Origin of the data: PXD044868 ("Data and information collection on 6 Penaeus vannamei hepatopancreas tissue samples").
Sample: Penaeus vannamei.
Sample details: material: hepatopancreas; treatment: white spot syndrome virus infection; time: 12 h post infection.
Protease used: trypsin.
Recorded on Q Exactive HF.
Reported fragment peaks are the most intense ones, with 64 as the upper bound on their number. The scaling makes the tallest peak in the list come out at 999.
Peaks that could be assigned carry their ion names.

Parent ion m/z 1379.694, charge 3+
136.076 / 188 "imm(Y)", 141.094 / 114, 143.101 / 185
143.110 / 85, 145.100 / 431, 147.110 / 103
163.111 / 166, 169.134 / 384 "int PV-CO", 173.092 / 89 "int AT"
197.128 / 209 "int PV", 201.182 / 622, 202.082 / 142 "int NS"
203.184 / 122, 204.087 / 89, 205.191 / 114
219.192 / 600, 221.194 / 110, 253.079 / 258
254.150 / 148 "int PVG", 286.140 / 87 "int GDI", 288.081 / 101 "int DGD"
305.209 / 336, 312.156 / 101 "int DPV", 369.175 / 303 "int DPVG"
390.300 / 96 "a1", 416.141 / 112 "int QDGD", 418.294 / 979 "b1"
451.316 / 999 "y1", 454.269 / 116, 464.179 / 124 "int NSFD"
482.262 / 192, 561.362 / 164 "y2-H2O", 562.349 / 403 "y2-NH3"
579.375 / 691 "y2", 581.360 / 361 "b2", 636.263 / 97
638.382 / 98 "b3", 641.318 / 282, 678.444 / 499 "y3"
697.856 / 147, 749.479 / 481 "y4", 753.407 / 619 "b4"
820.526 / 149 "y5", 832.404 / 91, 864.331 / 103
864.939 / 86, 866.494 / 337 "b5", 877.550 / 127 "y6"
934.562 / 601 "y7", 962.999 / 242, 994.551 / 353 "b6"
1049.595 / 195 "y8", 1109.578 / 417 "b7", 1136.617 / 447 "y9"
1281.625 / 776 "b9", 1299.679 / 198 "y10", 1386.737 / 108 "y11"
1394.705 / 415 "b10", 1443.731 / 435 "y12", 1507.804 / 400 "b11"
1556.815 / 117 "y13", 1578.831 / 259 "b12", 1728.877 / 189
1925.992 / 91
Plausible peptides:
1. (+304.21)-IYGDIQDGDLLATANSFDPVGNLGSYSDGGAAVQK(+304.21): 99%
PTMs: an iTRAQ 8-plex tag on the N-terminus and an iTRAQ 8-plex tag on K35 | Elemental formula: C167[13C]14H282N46[15N]2O62 | Share of listed intensity explained: 72% | Bonds covered: 24 of 34 | Stretches of unproven order: G8-D9, T13-N22